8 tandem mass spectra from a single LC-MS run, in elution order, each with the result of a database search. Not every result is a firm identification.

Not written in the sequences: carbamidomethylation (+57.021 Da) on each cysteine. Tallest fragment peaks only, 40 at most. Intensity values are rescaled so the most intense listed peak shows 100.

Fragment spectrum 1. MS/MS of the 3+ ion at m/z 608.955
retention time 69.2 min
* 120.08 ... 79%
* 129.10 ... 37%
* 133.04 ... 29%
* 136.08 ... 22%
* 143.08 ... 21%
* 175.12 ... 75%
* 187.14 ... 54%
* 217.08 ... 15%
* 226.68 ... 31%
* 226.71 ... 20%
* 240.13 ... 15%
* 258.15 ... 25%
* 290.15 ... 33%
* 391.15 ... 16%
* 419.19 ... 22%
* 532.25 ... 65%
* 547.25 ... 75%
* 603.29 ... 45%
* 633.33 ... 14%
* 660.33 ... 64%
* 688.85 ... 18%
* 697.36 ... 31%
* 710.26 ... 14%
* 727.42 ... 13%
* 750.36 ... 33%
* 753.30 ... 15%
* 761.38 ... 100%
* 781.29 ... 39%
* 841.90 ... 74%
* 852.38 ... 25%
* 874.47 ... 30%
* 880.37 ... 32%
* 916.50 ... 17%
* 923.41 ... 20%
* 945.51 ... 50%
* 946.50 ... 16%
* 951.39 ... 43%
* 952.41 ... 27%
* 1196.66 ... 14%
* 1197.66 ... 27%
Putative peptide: not identified

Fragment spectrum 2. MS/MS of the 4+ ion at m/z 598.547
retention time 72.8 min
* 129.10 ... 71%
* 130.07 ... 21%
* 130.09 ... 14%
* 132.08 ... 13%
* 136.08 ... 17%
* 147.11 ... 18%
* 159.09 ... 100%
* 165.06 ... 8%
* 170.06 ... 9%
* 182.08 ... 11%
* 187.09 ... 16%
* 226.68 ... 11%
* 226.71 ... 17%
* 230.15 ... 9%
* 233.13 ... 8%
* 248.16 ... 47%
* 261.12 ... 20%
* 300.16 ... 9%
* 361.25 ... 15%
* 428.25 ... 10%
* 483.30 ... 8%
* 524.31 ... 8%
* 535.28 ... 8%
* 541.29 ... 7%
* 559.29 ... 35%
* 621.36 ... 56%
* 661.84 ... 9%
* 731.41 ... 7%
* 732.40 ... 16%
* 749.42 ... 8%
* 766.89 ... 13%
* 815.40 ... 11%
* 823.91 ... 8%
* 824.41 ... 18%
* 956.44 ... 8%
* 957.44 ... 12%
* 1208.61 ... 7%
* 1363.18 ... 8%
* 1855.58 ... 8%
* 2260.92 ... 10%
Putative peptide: KLGEMWNN[Ammonia-loss]LNDSEKQPYITK
Assignment confidence: 65%
Assigned peaks: 129.10 = y1-H2O+, 130.09 = y1-NH3+, 136.08 = immonium Y, 147.11 = y1+, 159.09 = immonium W, 230.15 = y2-H2O+, 233.13 = int(PY-CO), 248.16 = y2+, 261.12 = int(PY), 300.16 = int(LGE), 361.25 = y3+, 428.25 = b4+, 524.31 = y4+, 541.29 = b5-H2O+, 559.29 = b5+, 621.36 = y5+, 661.84 = y11++, 731.41 = y6-H2O+, 732.40 = y6-NH3+, 749.42 = y6+, 766.89 = y13++, 815.40 = y14-NH3++, 823.91 = y14++, 956.44 = b8+, 1208.61 = y10+

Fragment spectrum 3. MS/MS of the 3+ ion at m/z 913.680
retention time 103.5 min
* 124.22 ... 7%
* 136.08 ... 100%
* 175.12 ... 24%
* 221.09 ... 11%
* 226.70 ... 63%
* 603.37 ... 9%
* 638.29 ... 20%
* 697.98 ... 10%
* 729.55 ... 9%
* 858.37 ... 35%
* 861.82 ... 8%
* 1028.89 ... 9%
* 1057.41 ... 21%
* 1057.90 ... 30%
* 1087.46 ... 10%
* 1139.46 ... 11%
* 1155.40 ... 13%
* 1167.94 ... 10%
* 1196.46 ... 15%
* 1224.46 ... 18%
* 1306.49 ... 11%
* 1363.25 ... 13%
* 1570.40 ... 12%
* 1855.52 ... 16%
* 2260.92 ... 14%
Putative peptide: GAYGGGYGGYDDYNGYNDGYGFGSDR and a sodium ion in place of a proton (+21.982 Da), position not fixed by the fragments
Assignment confidence: 40%
Assigned peaks: 136.08 = immonium Y, 175.12 = y1+, 221.09 = int(YG), 638.29 = y6+, 858.37 = y8+, 1028.89 = y18++, 1057.41 = y19++, 1057.90 = y19++ iso1, 1087.46 = y10+, 1155.40 = b12+, 1224.46 = y23++

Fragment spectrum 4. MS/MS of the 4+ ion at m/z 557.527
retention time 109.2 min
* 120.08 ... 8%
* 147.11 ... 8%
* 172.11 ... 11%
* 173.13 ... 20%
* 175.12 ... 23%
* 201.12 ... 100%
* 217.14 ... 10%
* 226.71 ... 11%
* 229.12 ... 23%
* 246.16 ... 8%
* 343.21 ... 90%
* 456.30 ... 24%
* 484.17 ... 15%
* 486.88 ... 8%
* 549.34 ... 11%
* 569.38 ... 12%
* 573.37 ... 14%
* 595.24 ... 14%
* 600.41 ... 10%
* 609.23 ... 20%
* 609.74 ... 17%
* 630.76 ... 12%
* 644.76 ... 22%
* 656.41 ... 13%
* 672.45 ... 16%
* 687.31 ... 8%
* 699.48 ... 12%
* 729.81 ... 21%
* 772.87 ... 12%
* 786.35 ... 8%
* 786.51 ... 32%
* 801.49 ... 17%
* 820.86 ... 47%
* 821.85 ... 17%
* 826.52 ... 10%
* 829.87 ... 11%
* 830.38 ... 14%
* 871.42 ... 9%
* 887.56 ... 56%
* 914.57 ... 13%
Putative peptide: NNICSQPDLHAIGLSIIPAR with a calcium ion in place of two protons (+37.947 Da) (unlocalised)
Assignment confidence: 90%
Protein: DNA repair protein complementing XP-C cells (XPC, Q01831)
Assigned peaks: 172.11 = y3++, 175.12 = y1+, 246.16 = y2+, 343.21 = y3+, 456.30 = y4+, 569.38 = y5+, 644.76 = b11++, 656.41 = y6+, 729.81 = b13++, 786.35 = b14++, 820.86 = b15-H2O++, 826.52 = y8+, 829.87 = b15++, 830.38 = b15++ iso1

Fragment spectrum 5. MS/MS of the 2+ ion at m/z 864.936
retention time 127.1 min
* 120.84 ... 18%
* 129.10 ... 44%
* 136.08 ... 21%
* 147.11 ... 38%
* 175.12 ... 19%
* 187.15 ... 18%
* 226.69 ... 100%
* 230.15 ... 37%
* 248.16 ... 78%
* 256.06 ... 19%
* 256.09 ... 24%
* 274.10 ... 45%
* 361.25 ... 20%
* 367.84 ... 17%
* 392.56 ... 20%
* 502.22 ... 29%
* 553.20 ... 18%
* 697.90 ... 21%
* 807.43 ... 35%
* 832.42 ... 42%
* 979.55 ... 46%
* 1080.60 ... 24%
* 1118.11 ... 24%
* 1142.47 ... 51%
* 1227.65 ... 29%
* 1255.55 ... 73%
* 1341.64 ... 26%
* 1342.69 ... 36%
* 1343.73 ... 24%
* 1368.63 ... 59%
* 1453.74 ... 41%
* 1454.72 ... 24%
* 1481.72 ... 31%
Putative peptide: DGTIDFTPGSELLITK + a sodium ion in place of a proton (+21.982 Da) (site open)
Assignment confidence: 90%
Protein: Unconventional myosin-Ic (MYO1C, O00159)
Assigned peaks: 129.10 = y1-H2O+, 147.11 = y1+, 230.15 = y2-H2O+, 248.16 = y2+, 256.09 = b3-H2O+, 274.10 = b3+, 361.25 = y3+, 502.22 = b5+, 807.43 = y15++, 979.55 = y9+, 1080.60 = y10+, 1142.47 = b11+, 1227.65 = y11+, 1255.55 = b12+, 1342.69 = y12+, 1368.63 = b13+, 1481.72 = b14+

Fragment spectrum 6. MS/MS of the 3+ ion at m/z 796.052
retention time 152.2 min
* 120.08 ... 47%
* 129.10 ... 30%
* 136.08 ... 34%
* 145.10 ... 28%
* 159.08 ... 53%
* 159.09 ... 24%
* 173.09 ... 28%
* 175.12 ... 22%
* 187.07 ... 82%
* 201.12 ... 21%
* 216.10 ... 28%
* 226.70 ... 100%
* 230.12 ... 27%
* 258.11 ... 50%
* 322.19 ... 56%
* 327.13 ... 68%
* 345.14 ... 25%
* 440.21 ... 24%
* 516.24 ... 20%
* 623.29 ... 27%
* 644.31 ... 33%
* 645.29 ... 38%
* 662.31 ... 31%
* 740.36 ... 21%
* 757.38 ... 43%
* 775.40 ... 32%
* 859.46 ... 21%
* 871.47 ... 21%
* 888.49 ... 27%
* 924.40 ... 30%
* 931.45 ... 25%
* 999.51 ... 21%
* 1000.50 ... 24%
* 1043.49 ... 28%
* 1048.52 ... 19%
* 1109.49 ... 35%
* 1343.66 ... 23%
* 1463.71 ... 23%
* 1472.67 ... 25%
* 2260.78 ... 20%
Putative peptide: none found

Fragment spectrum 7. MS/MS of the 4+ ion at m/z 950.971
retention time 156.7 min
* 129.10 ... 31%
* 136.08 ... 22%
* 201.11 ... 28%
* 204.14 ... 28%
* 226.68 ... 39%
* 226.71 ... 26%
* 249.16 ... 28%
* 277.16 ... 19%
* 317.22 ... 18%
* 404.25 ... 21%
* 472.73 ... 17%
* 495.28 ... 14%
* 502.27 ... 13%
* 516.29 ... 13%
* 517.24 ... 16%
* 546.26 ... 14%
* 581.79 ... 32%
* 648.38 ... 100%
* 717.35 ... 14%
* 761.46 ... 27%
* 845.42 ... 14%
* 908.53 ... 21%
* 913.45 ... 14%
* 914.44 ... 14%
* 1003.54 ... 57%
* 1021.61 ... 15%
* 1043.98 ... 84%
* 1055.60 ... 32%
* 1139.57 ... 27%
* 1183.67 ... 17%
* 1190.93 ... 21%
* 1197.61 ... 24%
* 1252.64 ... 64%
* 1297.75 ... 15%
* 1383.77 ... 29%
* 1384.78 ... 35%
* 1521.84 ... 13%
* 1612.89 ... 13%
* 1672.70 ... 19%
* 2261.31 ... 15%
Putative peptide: MPPTQPTHGQFALTN[Deamidated]GDPLNCHSYLSGYISLLLR isolated at M+1
Assignment confidence: 55%
Assigned peaks: 136.08 = immonium Y, 201.11 = a2+, 1003.54 = y17++, 1021.61 = y9+, 1197.61 = y21++, 1297.75 = y11+, 1384.78 = y12+, 1521.84 = y13+

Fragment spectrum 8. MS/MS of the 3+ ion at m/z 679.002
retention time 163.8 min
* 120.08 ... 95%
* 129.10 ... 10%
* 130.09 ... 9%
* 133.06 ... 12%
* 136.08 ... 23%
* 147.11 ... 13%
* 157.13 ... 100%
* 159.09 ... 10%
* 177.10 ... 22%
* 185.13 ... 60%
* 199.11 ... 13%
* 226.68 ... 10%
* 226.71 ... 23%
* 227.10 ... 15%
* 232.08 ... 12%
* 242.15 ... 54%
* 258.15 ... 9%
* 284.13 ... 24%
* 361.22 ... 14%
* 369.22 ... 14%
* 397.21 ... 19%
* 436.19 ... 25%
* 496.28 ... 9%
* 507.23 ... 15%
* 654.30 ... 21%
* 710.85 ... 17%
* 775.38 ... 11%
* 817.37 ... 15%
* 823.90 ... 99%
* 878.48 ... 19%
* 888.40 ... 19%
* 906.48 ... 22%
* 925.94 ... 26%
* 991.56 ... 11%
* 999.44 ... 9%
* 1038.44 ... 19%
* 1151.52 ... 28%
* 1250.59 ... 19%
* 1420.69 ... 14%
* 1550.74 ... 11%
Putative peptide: no reliable match

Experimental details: Organism of origin: Homo sapiens. Conditions of this sample: strain: HEK293T; material: nuclear extract; extract: pull-down with biotinylated G4-containing core promoter DNA; treatment: vehicle (DMSO). The proteins were cleaved with trypsin. Acquisition details: instrument Orbitrap Exploris 480, fragmentation HCD.